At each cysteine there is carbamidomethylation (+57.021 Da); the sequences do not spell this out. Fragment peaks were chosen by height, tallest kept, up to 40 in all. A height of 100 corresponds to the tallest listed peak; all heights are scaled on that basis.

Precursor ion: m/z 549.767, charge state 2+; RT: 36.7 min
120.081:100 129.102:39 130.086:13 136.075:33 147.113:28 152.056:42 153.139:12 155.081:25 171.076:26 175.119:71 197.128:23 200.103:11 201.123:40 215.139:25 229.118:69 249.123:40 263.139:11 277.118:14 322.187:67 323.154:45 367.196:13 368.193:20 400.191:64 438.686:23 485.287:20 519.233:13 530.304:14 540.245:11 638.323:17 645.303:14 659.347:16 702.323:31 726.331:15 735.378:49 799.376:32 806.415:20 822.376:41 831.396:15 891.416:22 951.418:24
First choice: VEAPGPPEM(ox)R
Chance of being right: 0.99
Competing matches: none
Mods: oxidation on M9 | Elemental formula: C46H75N13O16S | Matched intensity: 39% | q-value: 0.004 | Species: Homo sapiens | Order not shown by the fragments: V1-E2, P6-M9
Assigned peaks:
y1 175.119
y5 645.303
y5++ 323.154
y6 702.323
y7 799.376
y7++ 400.191
b2 229.118
y6-CH4SO 638.323
y7-CH4SO 735.378
y7-CH4SO++ 368.193
y8-CH4SO 806.415
a2 201.123

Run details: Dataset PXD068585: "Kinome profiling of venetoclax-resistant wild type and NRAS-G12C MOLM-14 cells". The sample comes from Homo sapiens. Sample details: strain: MOLM-14; material: cells; genotype: NRAS G12C; extract: multiplexed kinase inhibitor bead enrichment. The protease used was trypsin. Run on Q Exactive HF, fragmented with HCD.